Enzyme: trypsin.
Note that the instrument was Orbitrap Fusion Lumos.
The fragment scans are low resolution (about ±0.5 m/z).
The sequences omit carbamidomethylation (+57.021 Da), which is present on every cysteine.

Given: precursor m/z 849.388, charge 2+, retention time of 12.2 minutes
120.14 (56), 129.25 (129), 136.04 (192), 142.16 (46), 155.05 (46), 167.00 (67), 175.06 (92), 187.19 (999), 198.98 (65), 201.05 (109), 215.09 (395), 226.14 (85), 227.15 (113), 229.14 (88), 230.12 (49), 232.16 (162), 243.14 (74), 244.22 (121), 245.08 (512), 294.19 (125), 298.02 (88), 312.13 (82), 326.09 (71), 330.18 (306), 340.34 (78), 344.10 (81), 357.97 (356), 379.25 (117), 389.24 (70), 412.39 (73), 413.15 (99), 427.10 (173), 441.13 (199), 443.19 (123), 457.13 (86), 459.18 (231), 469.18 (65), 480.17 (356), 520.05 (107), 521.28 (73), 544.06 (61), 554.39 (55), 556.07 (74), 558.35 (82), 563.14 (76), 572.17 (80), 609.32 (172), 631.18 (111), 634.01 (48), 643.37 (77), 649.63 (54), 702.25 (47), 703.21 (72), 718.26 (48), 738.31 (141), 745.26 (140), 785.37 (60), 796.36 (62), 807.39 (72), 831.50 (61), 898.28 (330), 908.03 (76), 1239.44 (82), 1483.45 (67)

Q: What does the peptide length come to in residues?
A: 14 residues in total.

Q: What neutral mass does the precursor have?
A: 1696.761 Da, which is the difference m/z − 1.00728 multiplied by 2.

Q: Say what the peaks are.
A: y1 +R (175.06), y2 +G (232.16), y3 +F (379.25), y4 +T (480.17), y5 +E (609.32), y6 +E (738.31), y7 +C (898.28), y10 +LVE (1239.44), b2 +TI (215.09), b3 +D (330.18), b4 +E (459.18), b5 +L (572.17), b3-H2O (312.13), b4-H2O (441.13), b5-H2O (554.39), a2 (187.19), a6 (643.37), immonium F (120.14)

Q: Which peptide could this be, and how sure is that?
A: TIDELVECEETFGR (secure)

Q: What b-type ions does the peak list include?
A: b2, b3, b4 and b5.

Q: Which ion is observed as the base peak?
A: Ion a2 is the peak at m/z 187.19: the first 2 residues (TI), charge 1+, minus CO.

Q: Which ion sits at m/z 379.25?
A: The signal at m/z 379.25 corresponds to y3, namely the last 3 residues (FGR), charge 1+.